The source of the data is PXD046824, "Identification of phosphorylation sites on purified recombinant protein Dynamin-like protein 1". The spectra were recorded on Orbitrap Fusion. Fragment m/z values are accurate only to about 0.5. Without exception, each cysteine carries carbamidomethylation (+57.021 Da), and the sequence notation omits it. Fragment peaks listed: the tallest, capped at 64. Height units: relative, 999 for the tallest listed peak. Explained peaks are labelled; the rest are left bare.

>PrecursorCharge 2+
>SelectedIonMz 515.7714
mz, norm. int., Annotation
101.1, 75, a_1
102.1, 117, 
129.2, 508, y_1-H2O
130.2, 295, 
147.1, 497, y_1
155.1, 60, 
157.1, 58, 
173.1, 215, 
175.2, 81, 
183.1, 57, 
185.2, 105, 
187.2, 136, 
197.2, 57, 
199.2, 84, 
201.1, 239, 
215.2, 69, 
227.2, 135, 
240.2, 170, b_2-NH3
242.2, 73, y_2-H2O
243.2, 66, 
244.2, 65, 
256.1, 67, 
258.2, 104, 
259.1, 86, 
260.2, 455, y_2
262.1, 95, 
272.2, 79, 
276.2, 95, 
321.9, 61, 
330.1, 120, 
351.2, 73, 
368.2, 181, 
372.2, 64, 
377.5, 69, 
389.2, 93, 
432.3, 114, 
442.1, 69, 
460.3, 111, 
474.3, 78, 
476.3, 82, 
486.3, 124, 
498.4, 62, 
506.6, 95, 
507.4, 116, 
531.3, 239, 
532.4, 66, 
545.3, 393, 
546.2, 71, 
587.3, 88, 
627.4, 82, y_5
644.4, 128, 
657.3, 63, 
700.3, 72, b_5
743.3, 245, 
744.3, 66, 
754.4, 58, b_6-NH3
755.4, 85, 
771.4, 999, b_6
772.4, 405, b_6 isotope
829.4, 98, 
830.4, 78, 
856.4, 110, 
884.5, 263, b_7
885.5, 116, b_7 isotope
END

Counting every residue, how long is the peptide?
The peptide has 8 residues.

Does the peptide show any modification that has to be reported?
Yes (phosphorylation on T4).

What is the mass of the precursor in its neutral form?
Subtract 1.00728 from the m/z and multiply the result by 2: 1029.528 Da.

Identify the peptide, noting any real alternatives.
KKFT(+79.97)DALK
Assignment confidence: 0.95
Next best: -